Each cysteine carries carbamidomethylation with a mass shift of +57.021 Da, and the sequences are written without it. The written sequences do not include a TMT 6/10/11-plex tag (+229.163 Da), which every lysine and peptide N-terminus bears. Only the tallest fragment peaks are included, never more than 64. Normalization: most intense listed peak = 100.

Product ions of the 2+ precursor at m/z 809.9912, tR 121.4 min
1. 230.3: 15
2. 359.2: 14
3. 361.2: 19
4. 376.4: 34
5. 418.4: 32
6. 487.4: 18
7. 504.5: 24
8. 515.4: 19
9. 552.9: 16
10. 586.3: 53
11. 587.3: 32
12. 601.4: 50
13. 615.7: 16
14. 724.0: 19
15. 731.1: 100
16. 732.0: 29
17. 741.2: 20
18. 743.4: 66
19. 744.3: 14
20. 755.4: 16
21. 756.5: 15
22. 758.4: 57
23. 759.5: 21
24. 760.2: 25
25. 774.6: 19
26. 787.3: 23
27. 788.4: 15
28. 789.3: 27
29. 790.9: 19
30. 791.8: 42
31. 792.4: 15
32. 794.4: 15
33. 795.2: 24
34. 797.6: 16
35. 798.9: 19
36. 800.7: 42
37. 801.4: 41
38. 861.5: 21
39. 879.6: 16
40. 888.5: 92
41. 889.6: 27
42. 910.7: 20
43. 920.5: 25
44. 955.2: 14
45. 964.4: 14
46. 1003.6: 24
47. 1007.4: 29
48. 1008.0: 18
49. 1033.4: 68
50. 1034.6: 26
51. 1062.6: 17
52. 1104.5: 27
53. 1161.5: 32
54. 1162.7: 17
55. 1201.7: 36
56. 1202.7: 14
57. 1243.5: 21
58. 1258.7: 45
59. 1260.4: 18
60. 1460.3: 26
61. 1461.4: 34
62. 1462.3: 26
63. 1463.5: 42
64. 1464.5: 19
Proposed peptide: MGPPPPGGLPIK 0.99
Modifications: only the fixed ones
Chemical formula: C70[13C]8H129N15[15N]2O17S
Intensity explained: 34%
Bond coverage: 8 of 11
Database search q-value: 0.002
Source protein: Capping protein inhibiting regulator of actin like (Cracdl, E9Q3M9)
Location: 134-145
Order not shown by the fragments: P6-G8, P10-I11
Peak labels:
- y1-NH3, 359.2
- b1, 361.2
- y1, 376.4
- b2, 418.4
- a3, 487.4
- y8 2+, 504.5
- b3, 515.4
- y9 2+, 552.9
- y3, 586.3
- y10 2+, 601.4
- precursor-H2O 2+, 800.7
- y7, 910.7
- b8, 920.5
- y8, 1007.4
- b9, 1033.4
- y9, 1104.5
- y10, 1201.7
- y10 isotope, 1202.7
- b11, 1243.5
- y11, 1258.7

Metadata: Organisms in this study: Homo sapiens and Mus musculus. Proteins were subjected to digestion with trypsin. Ion dissociation was performed by CID. Fragments were measured at unit resolution, so match them within 0.5 m/z.